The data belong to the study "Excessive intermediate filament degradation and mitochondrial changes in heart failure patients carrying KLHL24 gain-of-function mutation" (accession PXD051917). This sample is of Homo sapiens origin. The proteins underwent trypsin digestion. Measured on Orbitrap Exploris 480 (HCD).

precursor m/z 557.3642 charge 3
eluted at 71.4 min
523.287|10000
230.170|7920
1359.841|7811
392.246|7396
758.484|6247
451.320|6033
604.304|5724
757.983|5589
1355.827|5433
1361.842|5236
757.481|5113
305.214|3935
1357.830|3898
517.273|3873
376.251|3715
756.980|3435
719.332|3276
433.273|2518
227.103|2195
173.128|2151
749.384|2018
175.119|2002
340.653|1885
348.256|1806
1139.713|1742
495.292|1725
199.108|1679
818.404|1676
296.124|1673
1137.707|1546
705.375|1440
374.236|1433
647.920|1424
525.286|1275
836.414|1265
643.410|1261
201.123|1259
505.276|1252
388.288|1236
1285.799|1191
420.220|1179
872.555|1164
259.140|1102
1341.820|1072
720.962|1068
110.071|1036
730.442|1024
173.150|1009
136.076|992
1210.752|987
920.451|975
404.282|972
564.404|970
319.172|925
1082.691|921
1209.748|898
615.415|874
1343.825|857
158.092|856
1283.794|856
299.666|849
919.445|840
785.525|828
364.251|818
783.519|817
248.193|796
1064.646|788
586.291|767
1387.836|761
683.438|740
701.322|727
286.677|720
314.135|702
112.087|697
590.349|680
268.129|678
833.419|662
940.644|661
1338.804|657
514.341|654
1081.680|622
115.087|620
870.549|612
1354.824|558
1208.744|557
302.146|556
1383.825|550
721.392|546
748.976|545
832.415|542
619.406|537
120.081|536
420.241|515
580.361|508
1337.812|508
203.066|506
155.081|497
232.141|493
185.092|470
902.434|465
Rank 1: [TMTpro]-AGPLSGK[TMTpro]K[TMTpro]
Conf.: 0.90
Elemental formula: C57[13C]21H135N13[15N]6O19; Calculated mass: 1669.0708 Da; Precursor error: -0.0 ppm; Explained intensity: 14%; Cleavages seen: 5 of 7; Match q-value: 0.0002; Species: Homo sapiens; Precursor neutral mass: 1669.071 Da; Order taken from the database: P3-L4, G6-K7
Peak identities: intact tag (305.214); a1 (348.256); b1 (376.251); b2 (433.273); y1 (451.320); y4²⁺ (514.341); a4 (615.415); y6²⁺ (619.406); b4 (643.410); y7²⁺ (647.920); b5 (730.442); y3 (940.644)